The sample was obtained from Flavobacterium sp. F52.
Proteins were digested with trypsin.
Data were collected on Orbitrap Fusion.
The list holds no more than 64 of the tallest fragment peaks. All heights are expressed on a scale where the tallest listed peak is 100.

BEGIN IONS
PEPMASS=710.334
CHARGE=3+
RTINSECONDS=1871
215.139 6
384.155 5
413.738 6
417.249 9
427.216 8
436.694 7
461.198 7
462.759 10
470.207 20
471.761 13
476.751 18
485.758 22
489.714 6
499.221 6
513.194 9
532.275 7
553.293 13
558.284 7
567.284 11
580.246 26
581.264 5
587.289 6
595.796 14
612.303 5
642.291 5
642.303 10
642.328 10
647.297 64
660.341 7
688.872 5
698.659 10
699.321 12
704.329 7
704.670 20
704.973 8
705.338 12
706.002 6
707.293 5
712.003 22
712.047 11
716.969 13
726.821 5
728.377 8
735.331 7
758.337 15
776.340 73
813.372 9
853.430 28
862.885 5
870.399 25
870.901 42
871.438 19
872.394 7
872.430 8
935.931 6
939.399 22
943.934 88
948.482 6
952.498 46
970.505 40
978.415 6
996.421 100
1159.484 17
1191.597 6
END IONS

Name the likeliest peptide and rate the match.
ELFNRPNVYGYEDDIER (confidence 99%)

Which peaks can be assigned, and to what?
996.421 y8
943.934 y15^2
776.340 y6
647.297 y5
952.498 b8-H2O
870.901 y14^2 iso1
970.505 b8
853.430 b7-H2O
580.246 y9^2
870.399 y14^2
939.399 y7
485.758 b8^2
470.207 y7^2
871.438 b7
476.751 b8-H2O^2
1159.484 y9
758.337 y6-H2O
595.796 b10^2
567.284 b9^2
642.328 b5-H2O
417.249 y3
513.194 int(YGYE)
813.372 y13^2
427.216 b7-H2O^2
558.284 b9-H2O^2
532.275 y4
660.341 b5
735.331 y12^2
461.198 y7-H2O^2
704.329 prec-H2O^3
215.139 a2
978.415 y8-H2O
587.289 b10-NH3^2
489.714 y8-H2O^2
726.821 y12-NH3^2
384.155 int(YGY)

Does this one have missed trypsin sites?
No missed cleavages.

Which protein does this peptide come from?
Glycogen synthase (glgA, A0ABY0LMF5, Flavobacterium anhuiense), residues 92 to 108.

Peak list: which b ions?
b5, b7, b8, b9 and b10.

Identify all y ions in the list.
y3, y4, y5, y6, y7, y8, y9, y12, y13, y14 and y15.